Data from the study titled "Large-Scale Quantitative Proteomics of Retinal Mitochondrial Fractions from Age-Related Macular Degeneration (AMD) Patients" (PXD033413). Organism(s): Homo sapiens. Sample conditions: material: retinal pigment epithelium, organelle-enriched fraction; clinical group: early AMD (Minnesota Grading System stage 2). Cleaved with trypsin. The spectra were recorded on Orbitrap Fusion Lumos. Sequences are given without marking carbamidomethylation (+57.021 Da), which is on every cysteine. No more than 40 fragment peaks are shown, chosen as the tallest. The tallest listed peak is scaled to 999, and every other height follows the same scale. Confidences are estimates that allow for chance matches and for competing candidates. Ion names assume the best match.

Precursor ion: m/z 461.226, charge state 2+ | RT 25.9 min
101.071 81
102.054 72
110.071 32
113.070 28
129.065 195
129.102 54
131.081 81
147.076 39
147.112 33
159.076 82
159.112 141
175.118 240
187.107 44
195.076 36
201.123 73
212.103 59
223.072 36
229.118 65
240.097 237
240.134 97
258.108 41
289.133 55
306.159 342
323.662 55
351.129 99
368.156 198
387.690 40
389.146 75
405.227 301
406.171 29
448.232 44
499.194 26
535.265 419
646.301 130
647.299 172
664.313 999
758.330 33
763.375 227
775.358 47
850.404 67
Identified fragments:
y1 +R	175.118
y3 +CI	448.232
y4 +S	535.265
y5 +E	664.313
y6 +V	763.375
y7 +S	850.404
b2 +AS	159.076
y5-H2O	646.301
b3-H2O	240.134
a2	131.081
int. SV-CO	159.112
int. SV	187.107
int. VE-CO	201.123
int. VE	229.118
imm E	102.054
Best hit: ASVESCIR
Confidence: 99%
Alternative assignments: none close
Mods: only the fixed ones | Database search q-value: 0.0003 | Order taken from the database: C6-I7